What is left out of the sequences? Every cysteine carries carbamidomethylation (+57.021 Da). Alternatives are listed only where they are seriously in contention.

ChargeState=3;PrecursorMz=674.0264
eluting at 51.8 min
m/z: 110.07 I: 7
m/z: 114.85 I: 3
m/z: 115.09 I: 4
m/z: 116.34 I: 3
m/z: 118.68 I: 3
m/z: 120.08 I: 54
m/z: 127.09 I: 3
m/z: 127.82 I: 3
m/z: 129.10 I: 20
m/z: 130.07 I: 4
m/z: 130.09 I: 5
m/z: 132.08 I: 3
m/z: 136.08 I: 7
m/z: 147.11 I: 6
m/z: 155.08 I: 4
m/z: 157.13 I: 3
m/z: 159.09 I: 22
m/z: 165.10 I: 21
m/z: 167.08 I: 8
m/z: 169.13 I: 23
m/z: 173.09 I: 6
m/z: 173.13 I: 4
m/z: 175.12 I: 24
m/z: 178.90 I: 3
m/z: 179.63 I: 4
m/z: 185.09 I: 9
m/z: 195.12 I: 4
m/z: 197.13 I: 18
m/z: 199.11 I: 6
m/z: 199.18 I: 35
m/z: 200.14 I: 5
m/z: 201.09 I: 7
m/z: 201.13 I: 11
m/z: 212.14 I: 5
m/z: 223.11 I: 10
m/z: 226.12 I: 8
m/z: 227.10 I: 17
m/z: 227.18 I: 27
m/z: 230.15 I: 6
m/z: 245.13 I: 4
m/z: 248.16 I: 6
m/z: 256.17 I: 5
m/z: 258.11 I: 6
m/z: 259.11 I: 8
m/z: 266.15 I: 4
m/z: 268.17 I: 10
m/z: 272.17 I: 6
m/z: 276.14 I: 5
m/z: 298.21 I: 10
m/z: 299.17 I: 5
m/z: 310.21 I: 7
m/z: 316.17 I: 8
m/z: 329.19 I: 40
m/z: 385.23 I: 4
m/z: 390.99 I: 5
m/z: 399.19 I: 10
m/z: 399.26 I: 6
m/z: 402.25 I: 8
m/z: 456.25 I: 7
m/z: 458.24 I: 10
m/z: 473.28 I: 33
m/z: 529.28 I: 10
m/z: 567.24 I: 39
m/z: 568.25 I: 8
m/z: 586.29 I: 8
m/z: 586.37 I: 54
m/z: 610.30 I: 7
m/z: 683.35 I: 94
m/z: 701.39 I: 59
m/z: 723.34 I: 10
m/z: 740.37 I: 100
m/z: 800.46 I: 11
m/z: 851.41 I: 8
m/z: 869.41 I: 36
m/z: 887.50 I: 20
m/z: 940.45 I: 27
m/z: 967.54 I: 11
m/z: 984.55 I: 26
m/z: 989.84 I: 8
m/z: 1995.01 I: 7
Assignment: PETKPVLMALAEGPGAEGPR
Probability: 0.99
Error: +5.7 ppm; Bond coverage: 13 of 19; Protein: Transcription intermediary factor 1-beta (TRIM28, Q13263); Position in protein: 572-591; Organism: Homo sapiens; Order taken from the database: P1-E2, T3-K4, P5-A9
Fragment matches:
175.12: y1 +R
272.17: y2 +P
329.19: y3 +G
165.10: y3^2
458.24: y4 +E
529.28: y5 +A
586.29: y6 +G
683.35: y7 +P
740.37: y8 +G
869.41: y9 +E
940.45: y10 +A
227.10: b2 +PE
456.25: b4 +TK
967.54: b9
723.34: y8-NH3
851.41: y9-H2O
199.11: a2
226.12: internal PGA
256.17: internal ALA
258.11: internal AEG
310.21: internal PVL
316.17: internal LMA

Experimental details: In terms of species, the sample is from Homo sapiens. The peptide ions were fragmented by HCD.